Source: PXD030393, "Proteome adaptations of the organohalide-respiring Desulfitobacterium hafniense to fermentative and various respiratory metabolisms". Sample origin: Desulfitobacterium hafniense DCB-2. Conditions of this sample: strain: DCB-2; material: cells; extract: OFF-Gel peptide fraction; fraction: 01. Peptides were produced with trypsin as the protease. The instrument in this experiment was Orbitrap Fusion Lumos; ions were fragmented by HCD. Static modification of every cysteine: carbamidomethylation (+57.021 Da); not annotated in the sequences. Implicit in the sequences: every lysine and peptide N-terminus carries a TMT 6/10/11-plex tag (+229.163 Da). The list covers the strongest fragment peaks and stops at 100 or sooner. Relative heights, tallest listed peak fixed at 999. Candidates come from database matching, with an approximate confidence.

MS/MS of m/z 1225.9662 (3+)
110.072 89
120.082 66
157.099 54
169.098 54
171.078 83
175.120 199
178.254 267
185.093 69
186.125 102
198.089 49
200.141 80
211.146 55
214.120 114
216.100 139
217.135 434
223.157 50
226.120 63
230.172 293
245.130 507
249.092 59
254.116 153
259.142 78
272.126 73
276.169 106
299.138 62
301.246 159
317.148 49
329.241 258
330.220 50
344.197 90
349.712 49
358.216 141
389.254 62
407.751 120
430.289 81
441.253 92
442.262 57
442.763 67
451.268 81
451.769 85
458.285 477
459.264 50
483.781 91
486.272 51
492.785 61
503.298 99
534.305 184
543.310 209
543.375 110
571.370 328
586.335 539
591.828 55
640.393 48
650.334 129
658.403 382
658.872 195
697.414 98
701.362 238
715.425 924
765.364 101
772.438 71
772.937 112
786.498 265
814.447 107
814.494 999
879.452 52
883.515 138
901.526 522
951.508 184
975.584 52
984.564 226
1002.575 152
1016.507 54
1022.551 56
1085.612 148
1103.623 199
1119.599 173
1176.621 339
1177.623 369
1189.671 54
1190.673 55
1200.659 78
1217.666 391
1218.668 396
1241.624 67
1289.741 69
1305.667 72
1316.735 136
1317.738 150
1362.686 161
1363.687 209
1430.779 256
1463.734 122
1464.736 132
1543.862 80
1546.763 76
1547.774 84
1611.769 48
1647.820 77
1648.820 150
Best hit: VELSGVSTTNVNLPFITM[Oxidation]TGEGPAHLDM[Oxidation]NITR
ID confidence: confident
Mods: oxidation on M18 and oxidation on M28 | Chemical formula: C155[13C]4H260N41[15N]O53S2 | Share of listed intensity explained: 80% | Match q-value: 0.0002 | Source protein: Chaperone protein DnaK (dnaK, B8FUN4) | Protein positions: 242-273 | Protein's organism: Desulfitobacterium hafniense
Labelled peaks: 175.120 [y1], 276.169 [y2], 389.254 [y3], 503.298 [y4], 650.334 [y5], 765.364 [y6], 329.241 [b1], 458.285 [b2], 571.370 [b3], 658.403 [b4], 715.425 [b5], 814.494 [b6], 901.526 [b7], 1002.575 [b8], 1103.623 [b9], 1217.666 [b10], 1316.735 [b11], 1430.779 [b12], 1543.862 [b13], 259.142 [y2-NH3], 186.125 [y3-H2O++], 486.272 [y4-NH3], 586.335 [y5-CH4SO], 701.362 [y6-CH4SO], 814.447 [y7-CH4SO], 951.508 [y8-CH4SO], 1022.551 [y9-CH4SO], 1119.599 [y10-CH4SO], 1176.621 [y11-CH4SO], 1305.667 [y12-CH4SO], 1362.686 [y13-CH4SO], 1463.734 [y14-CH4SO], 640.393 [b4-H2O], 697.414 [b5-H2O], 883.515 [b7-H2O], 984.564 [b8-H2O], 1085.612 [b9-H2O], 301.246 [a1], 430.289 [a2], 543.375 [a3], 786.498 [a6], 1189.671 [a10], 157.099 [internal GV], 169.098 [internal PA], 198.089 [internal TN-H2O], 211.146 [internal LP], 214.120 [internal NV], 216.100 [internal TN], 217.135 [internal PF-CO], 226.120 [internal GPA], 245.130 [internal PF], 249.092 [internal TM[Oxidation]], 299.138 [internal TTN-H2O], 317.148 [internal TTN], 358.216 [internal LPF], 441.253 [internal NVNL], 459.264 [internal PFIT], 110.072 [Imm-H], 120.082 [Imm-F], 230.172 [cleaved tag], 1177.623 [y11-CH4SO iso1], 1190.673 [a10 iso1], 1218.668 [b10 iso1], 1317.738 [b11 iso1], 1363.687 [y13-CH4SO iso1], 1464.736 [y14-CH4SO iso1]